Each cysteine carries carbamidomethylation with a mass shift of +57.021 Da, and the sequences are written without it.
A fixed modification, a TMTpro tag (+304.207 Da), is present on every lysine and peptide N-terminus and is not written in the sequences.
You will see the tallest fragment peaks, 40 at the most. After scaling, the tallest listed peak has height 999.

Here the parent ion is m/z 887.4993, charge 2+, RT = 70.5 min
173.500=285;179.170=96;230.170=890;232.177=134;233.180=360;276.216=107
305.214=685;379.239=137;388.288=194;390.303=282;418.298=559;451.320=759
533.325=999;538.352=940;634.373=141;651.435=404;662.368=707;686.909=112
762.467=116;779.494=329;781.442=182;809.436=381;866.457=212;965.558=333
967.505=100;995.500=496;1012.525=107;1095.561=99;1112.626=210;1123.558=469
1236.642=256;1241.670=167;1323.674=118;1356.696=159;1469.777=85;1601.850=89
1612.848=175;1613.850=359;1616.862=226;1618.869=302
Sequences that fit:
* LDEFGEQLSK (confidence 99%)
Mods: only the fixed ones
Monoisotopic mass: 1772.9806 Da
Explained intensity: 71%
Cleavages seen: 9 of 9
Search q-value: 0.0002
Order not fixed by the main ion series: none
Peak annotations: b2 at 533.325, y2 at 538.352, y1 at 451.320, b3 at 662.368, cleaved tag at 305.214, b1 at 418.298, b6 at 995.500, b7 at 1123.558, y3 at 651.435, b4 at 809.436, y6 at 965.558, y4 at 779.494, a1 at 390.303, b8 at 1236.642, b5 at 866.457, y7 at 1112.626, a4 at 781.442, y8 at 1241.670, y9 at 1356.696, a3 at 634.373, b9 at 1323.674, y4-17 at 762.467, a6 at 967.505, a7 at 1095.561

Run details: Sample source (organism): Rattus norvegicus. The sample: material: whole brain. The peptides result from digestion with trypsin. Acquisition details: instrument Orbitrap Fusion, fragmentation HCD.